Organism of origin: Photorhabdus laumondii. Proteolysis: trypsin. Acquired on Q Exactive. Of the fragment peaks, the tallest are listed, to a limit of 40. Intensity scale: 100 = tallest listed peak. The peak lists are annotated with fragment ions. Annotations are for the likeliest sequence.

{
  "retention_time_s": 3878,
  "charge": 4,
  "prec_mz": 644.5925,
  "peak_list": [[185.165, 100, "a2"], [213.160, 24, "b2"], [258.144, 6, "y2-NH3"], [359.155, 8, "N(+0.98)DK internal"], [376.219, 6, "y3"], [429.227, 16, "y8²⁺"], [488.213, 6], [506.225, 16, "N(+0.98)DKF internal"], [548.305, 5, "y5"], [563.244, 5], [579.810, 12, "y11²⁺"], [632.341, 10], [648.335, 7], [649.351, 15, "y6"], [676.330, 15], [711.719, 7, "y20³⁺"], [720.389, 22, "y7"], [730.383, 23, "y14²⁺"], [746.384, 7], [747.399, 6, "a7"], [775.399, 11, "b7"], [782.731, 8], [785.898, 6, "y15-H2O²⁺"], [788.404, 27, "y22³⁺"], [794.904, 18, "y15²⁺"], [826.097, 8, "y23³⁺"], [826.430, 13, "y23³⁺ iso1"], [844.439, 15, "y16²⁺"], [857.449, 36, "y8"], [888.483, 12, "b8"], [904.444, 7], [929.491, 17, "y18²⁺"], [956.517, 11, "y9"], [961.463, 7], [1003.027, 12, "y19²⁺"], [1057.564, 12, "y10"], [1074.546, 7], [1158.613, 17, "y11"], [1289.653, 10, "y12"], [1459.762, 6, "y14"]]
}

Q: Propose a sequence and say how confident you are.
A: VIN(+0.98)DKFGIVEGLMTTVHATTATQK
Probability correct: 0.90

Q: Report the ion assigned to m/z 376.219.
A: m/z 376.219: y3, the last 3 residues (TQK), charge 1+.

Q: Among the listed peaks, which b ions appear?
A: b2, b7 and b8.

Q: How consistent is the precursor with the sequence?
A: Against the calculated m/z of 644.5914, the error is +1.8 ppm.